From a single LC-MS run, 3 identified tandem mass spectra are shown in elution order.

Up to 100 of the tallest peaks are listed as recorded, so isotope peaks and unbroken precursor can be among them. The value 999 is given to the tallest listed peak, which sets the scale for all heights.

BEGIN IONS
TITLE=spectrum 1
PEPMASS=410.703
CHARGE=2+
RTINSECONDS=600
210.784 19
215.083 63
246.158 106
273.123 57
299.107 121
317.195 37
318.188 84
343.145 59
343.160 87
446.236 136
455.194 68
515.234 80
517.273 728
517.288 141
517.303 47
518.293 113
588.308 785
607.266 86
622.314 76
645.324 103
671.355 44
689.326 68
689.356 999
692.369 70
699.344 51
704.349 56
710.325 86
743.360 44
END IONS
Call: MTAAEAAR
Match confidence: high, 99%
Matched intensity: 68%; Protein: Organic solvent resistance transport system permease (CCNA_03809, A0A0H3CEF2); Order not fixed by the main ion series: A7-R8
Peak labels: y7 (689.356), y6 (588.308), y5 (517.273), y4 (446.236), y2 (246.158), int(AAEA) (343.160), b2-H2O (215.083), y7-H2O (671.355), y3 (317.195)

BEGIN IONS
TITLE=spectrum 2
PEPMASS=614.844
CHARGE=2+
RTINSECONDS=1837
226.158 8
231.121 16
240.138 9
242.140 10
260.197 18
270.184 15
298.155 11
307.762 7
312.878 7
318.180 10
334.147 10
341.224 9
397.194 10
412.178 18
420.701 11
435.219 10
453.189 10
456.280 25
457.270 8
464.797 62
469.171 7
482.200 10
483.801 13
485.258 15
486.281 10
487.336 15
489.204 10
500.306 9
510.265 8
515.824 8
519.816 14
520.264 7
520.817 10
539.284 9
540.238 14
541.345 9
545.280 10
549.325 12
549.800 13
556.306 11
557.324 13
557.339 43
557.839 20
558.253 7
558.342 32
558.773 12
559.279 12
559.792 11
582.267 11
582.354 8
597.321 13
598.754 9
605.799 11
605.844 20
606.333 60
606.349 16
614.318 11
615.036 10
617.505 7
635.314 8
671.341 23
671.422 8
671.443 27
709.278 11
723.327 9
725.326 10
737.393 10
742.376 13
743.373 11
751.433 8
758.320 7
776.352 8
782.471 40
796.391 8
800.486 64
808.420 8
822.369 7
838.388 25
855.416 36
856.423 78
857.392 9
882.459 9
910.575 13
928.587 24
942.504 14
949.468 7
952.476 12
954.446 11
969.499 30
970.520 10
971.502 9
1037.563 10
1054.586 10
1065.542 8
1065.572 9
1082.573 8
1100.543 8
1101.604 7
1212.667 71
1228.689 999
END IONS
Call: DGQKELANLIK
Match confidence: fairly high, 90%
Matched intensity: 68%; Protein: Quinone oxidoreductase (CCNA_00095, A0A0H3C4H1); Order not fixed by the main ion series: G2-Q3
Peak labels: p (1228.689), b8 (856.423), y7 (800.486), y8^2+ (464.797), p-NH3^2+ (606.333), y10^2+ (557.339), y7-H2O (782.471), b9 (969.499), y6 (671.443), y8-NH3^2+ (456.280), y8 (928.587), b6 (671.341), p-H2O^2+ (605.844), y10^2+ M+1 (557.839), y2 (260.197), b4-NH3 (412.178), p-H2O^2+ M+1 (606.349), b9^2+ (485.258), y4 (487.336), b5-H2O (540.238), y9-H2O^2+ (519.816), b7 (742.376), y8-H2O (910.575), b9-NH3 (952.476), b7 M+1 (743.373), y5-NH3 (541.345), b10-NH3 (1065.572), b10 (1082.573), b5 (558.253)

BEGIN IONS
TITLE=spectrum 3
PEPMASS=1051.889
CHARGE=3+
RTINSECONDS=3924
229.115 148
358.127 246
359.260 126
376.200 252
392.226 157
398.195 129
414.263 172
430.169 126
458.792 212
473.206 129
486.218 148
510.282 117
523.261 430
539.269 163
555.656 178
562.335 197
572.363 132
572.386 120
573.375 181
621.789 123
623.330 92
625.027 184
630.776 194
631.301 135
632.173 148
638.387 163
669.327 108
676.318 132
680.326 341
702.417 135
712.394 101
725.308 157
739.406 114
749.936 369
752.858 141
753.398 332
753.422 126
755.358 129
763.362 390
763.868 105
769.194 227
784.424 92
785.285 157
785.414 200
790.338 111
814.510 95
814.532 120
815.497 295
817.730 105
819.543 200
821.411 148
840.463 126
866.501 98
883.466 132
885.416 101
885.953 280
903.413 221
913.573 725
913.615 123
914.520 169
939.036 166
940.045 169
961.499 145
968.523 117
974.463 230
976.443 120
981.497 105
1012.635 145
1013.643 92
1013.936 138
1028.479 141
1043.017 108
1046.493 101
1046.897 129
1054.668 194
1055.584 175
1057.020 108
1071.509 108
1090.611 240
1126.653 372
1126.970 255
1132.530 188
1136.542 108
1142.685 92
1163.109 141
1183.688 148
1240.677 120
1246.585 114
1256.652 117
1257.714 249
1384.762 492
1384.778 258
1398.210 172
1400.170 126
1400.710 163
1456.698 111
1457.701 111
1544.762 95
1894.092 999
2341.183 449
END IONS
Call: GLGNADFDLAASQPVSIIQDEVVLENVVLK
Match confidence: fairly high, 90%
Matched intensity: 27%; Protein: TonB-dependent receptor (CCNA_02048, A0A0H3C9P0); Order not fixed by the main ion series: G1-D8, A11-S12, P14-V15, S16-I18, Q19-E21, L24-E25, N26-V27, V28-K30
Peak labels: y17 (1894.092), y8 (913.573), y12 (1384.762), y20^2+ (1090.611), b10 (974.463), b9 (903.413), y10-H2O^2+ (562.335), b12 (1132.530), y17-NH3^2+ (939.036), int(PVSIIQ) (638.387), int(IQDE) (486.218), y9 (1012.635), b11-NH3 (1028.479), y3 (359.260), y5 (572.386), b8 (790.338), b15 (1456.698), b15 M+1 (1457.701), b9-H2O (885.416), y7 (814.510), y9 M+1 (1013.643)

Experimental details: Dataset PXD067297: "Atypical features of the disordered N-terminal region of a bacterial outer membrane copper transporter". Source organism: Caulobacter vibrioides NA1000. Sample conditions: strain: NA1000; medium: PYE. Proteins were subjected to digestion with trypsin. Spectra from timsTOF Pro.